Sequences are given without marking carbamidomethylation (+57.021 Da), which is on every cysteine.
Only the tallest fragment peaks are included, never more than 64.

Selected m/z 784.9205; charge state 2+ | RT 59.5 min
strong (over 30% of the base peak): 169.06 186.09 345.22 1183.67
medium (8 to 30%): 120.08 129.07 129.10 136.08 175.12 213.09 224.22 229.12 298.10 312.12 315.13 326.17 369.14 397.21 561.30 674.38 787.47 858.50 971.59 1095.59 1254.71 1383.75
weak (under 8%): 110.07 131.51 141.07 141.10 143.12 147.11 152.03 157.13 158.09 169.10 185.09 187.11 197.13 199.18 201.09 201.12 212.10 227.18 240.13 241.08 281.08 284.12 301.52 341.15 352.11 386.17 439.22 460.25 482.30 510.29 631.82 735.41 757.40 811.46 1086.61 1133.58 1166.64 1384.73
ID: GQEAPDLALLTDGLR, 0.99
Modifications: none
Formula: C67H113N19O24
Theoretical neutral mass: 1567.8206 Da
Precursor error: +3.7 ppm
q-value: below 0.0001
Protein match: sulfate adenylyltransferase (OGH68_29610, A0ABY6IEA2)
Position in protein: 60-74
Species: Streptomyces peucetius
Observed mass: 1567.826 Da
Peak assignments:
* 175.12 = y_1
* 345.22 = y_3
* 460.25 = y_4
* 561.30 = y_5
* 674.38 = y_6
* 787.47 = y_7
* 858.50 = y_8
* 971.59 = y_9
* 1086.61 = y_10
* 1183.67 = y_11
* 1254.71 = y_12
* 1383.75 = y_13
* 186.09 = b_2
* 315.13 = b_3
* 386.17 = b_4
* 1166.64 = y_11-NH3
* 169.06 = b_2-NH3
* 298.10 = b_3-NH3
* 369.14 = b_4-NH3
* 158.09 = a_2
* 141.10 = AP-CO internal
* 169.10 = AP internal
* 185.09 = PD-CO internal
* 199.18 = LL-CO internal
* 201.09 = EA internal
* 201.12 = DL-CO internal
* 213.09 = PD internal
* 227.18 = LL internal
* 229.12 = DL internal
* 284.12 = APD internal
* 326.17 = PDL internal
* 397.21 = APDL internal

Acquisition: Sampled organism(s): Streptomyces peucetius subsp. caesius. Proteins were proteolysed with trypsin. MS instrument: Q Exactive HF | fragmentation: HCD.